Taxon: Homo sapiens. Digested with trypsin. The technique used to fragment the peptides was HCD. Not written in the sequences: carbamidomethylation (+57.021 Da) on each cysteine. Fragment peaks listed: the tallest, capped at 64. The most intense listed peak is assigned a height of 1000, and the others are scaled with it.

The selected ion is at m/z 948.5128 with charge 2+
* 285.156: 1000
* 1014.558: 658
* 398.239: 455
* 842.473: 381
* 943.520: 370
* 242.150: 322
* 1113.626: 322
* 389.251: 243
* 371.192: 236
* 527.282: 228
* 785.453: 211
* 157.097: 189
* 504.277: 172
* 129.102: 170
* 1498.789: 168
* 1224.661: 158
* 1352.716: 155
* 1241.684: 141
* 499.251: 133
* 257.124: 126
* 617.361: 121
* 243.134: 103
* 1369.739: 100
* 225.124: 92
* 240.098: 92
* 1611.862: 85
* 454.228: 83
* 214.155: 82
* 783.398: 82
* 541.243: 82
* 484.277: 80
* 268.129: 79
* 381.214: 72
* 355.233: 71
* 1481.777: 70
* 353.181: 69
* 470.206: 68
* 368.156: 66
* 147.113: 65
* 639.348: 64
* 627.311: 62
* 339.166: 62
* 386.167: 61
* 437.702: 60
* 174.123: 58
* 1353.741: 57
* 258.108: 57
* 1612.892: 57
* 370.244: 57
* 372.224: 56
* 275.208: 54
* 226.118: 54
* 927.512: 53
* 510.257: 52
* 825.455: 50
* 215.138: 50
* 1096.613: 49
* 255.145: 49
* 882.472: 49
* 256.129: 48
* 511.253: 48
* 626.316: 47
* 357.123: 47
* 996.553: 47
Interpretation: [Carbamyl]-LQLEQQVATGPALDNKK, 0.99
Modifications: carbamylation on the N-terminus; Backbone bonds with an ion: 15 of 16
Interpreted peaks:
- 129.102: a1
- 147.113: y1
- 157.097: b1
- 214.155: internal-QL-CO
- 215.138: internal-LE-CO
- 225.124: internal-LE-H2O
- 226.118: internal-GPA
- 240.098: internal-EQ-H2O
- 242.150: internal-QL
- 243.134: internal-LE
- 256.129: internal-TGP
- 257.124: internal-QQ
- 258.108: internal-EQ
- 268.129: b2-NH3
- 275.208: y2
- 285.156: b2
- 353.181: internal-QLE-H2O
- 368.156: internal-EQQ-H2O
- 370.244: a3
- 371.192: internal-QLE
- 372.224: y3-NH3
- 381.214: b3-NH3
- 386.167: internal-EQQ
- 389.251: y3
- 398.239: b3
- 499.251: internal-QLEQ
- 504.277: y4
- 510.257: b4-NH3
- 511.253: internal-PALDN
- 527.282: b4
- 617.361: y5
- 639.348: internal-PALDNK
- 783.398: b6
- 785.453: y7
- 842.473: y8
- 882.472: b7
- 943.520: y9
- 996.553: y10-H2O
- 1014.558: y10
- 1113.626: y11
- 1224.661: y12-NH3
- 1241.684: y12
- 1352.716: y13-NH3
- 1369.739: y13
- 1498.789: y14
- 1611.862: y15